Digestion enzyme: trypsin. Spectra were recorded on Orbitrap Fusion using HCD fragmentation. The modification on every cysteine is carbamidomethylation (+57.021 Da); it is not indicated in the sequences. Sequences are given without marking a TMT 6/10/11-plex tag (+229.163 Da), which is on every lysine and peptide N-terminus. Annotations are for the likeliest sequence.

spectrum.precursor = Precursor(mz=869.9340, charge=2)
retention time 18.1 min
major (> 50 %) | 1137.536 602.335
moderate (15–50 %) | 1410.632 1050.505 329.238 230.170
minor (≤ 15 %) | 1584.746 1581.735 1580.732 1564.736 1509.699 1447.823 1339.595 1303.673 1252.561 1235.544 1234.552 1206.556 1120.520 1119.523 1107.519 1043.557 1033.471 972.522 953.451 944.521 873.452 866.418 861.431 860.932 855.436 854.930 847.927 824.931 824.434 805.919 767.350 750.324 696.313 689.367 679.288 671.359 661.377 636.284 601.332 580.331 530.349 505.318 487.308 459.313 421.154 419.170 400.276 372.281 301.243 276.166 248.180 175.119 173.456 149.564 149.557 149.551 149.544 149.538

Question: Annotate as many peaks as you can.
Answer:
175.119 → y1+
230.170 → whole tag
276.166 → y2+
301.243 → a1+
329.238 → b1+
372.281 → a2+
400.276 → b2+
419.170 → y3-NH3+
421.154 → int. PYC
459.313 → a3+
487.308 → b3+
602.335 → b4+
671.359 → b5-H2O+
679.288 → y5-NH3+
689.367 → b5+
696.313 → y5+
750.324 → y6-NH3+
767.350 → y6+
855.436 → b7-H2O+
860.932 → parent-H2O++
861.431 → parent-H2O++ M+1
866.418 → y7+
873.452 → b7+
944.521 → a8+
953.451 → y8+
972.522 → b8+
1033.471 → y9-NH3+
1043.557 → b9+
1050.505 → y9+
1119.523 → y10-H2O+
1120.520 → y10-H2O+ M+1
1137.536 → y10+
1234.552 → y11-H2O+
1235.544 → y11-NH3+
1252.561 → y11+
1303.673 → b11+
1339.595 → y12+
1410.632 → y13+

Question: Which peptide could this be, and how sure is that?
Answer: VASN(+0.98)SPSVAPYCTR
Assignment confidence: 0.99

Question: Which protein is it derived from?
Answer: Tektin-3 (TEKT3, Q9BXF9), residues 58 to 71.

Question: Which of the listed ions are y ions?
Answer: y1, y2, y5, y6, y7, y8, y9, y10, y11, y12 and y13.